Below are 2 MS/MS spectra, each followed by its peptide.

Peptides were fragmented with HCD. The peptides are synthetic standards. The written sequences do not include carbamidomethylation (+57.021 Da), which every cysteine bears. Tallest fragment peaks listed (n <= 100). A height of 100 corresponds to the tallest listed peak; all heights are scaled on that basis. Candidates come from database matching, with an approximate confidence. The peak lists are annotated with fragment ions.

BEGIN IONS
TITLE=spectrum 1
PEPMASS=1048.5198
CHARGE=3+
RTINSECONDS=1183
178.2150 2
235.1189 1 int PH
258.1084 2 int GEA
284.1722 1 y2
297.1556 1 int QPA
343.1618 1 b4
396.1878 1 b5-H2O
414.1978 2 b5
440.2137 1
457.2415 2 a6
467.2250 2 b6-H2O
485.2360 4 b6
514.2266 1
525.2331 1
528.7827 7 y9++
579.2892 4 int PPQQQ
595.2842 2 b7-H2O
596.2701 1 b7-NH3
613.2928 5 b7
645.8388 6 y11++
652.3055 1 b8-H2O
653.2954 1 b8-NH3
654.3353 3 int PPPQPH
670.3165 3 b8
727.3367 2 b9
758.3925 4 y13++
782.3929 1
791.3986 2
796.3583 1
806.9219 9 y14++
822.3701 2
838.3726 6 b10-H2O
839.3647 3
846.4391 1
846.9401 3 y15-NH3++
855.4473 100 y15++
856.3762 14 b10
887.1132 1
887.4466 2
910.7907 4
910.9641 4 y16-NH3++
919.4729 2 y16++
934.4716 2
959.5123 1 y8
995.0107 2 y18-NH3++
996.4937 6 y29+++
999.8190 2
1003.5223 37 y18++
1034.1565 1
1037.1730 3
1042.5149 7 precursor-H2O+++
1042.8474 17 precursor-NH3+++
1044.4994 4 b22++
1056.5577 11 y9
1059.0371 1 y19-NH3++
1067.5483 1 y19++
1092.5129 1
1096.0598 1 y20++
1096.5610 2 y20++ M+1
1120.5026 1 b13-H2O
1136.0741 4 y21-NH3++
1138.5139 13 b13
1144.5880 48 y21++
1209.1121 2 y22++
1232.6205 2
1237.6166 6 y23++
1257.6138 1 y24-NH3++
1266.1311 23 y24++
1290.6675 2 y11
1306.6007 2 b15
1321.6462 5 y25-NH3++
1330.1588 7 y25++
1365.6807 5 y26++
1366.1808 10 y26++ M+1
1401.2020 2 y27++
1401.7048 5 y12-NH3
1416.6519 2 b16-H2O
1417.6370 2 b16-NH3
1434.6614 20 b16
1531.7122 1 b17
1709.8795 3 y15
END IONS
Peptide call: GVGEAAQGGEPGQPAQPPPQPHPPPPQQQHK
Conf.: high
Alternative assignments: nothing close

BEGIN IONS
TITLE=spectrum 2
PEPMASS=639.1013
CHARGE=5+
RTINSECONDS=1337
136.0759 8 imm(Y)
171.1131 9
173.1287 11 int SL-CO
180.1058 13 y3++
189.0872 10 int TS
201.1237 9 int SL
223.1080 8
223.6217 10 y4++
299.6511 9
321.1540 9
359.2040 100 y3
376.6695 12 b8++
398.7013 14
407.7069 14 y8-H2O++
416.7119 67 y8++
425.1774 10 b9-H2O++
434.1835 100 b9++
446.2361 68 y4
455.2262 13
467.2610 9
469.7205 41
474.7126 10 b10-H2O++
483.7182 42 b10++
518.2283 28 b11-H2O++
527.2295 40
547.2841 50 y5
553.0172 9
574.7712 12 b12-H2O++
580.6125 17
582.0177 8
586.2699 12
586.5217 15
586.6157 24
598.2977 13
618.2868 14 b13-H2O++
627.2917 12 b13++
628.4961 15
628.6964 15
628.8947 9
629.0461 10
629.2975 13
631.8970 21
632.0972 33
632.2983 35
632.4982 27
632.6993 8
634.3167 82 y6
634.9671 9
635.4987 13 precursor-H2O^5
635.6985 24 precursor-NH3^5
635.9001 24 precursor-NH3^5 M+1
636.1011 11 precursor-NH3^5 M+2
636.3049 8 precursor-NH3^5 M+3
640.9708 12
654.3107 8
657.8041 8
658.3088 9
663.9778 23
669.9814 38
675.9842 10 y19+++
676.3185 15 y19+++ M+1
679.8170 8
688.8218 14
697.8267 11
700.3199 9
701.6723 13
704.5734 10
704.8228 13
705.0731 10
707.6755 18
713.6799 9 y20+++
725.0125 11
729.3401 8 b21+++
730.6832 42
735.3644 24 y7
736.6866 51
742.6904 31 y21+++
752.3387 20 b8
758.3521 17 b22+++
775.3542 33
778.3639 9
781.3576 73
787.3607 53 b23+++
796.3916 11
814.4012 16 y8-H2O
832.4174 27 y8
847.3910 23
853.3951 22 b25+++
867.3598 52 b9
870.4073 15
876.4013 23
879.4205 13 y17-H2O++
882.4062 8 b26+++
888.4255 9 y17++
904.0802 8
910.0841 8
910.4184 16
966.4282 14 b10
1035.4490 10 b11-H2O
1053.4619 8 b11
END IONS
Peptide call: SGSSHAPQDVSLSYPQHHVGNSSPTSTSPSR
Conf.: high
Alternative assignments: nothing close